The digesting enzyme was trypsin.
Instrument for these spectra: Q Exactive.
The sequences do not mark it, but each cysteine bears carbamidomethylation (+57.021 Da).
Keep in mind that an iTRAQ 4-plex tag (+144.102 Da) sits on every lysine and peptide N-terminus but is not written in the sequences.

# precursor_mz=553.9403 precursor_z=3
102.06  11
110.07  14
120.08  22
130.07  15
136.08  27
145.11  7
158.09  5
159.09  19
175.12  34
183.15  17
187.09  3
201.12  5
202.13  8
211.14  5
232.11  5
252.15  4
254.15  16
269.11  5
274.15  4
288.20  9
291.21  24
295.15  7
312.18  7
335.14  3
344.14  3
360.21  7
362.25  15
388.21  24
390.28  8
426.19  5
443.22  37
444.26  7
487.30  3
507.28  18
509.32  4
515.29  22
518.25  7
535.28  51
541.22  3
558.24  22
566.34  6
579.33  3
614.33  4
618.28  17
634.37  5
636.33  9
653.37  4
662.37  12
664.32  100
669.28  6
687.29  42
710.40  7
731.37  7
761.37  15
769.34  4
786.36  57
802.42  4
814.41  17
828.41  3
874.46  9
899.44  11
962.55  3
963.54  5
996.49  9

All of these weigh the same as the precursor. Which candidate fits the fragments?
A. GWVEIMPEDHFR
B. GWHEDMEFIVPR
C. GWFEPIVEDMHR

The answer is C. Per candidate, the matched b and y ions number 3 for A, 4 for B and 15 for C.

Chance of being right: 0.99
Peaks accounted for:
664.32 b_4
786.36 y_6
535.28 b_3
687.29 y_5
443.22 y_3
175.12 y_1
388.21 b_2
120.08 imm(F)
558.24 y_4
159.09 imm(W)
507.28 a_3
183.15 internal PI-CO
761.37 b_5
110.07 imm(H)
899.44 y_7
102.06 imm(E)
636.33 a_4
996.49 y_8
874.46 b_6
202.13 b_1
145.11 intact tag
360.21 a_2
295.15 y_2-NH3
312.18 y_2
669.28 y_5-H2O
211.14 internal PI
158.09 y_1-NH3
269.11 internal MH
426.19 y_3-NH3
769.34 y_6-NH3
344.14 y_5++
335.14 y_5-H2O++
541.22 y_4-NH3